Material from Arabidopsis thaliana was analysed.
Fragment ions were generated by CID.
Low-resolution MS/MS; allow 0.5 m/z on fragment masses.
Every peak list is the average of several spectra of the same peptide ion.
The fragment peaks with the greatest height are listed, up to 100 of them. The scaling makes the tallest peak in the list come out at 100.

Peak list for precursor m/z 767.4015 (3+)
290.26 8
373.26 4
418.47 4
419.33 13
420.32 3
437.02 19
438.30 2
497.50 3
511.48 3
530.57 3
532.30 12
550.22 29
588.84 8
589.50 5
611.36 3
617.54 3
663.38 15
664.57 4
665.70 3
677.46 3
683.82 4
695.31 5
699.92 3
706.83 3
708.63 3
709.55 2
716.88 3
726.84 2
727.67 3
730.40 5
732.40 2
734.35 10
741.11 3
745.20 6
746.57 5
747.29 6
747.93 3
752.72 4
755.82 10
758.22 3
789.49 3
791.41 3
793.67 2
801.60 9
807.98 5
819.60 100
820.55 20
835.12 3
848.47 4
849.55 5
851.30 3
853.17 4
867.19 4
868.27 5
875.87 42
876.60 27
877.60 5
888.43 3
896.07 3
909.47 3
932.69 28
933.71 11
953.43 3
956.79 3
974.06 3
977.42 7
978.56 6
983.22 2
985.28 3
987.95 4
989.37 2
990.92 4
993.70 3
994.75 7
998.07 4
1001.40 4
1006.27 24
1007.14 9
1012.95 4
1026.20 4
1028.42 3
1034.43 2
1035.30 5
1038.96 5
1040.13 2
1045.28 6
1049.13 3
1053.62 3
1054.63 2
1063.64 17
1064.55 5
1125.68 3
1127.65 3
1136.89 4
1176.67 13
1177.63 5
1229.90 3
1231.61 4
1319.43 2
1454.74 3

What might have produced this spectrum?
[+304.2054]-NPLSFEALFENALLM[+15.9949]DR
Match probability: 0.99

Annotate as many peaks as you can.
290.26: y2+
419.33: b1+
420.32: b1+ M+1
437.02: y3+
532.30: y4-H2O+ or b7++
550.22: y4+
588.84: b8++
663.38: y5+
664.57: y5+ M+1
734.35: y6+
819.60: b12++
848.47: y7+
875.87: b13++
932.69: b14++ or y16-H2O++
977.42: y8+
978.56: y8+ M+1
1006.27: b15++
1063.64: b7+ or b16++
1176.67: b8+
1177.63: b8+ M+1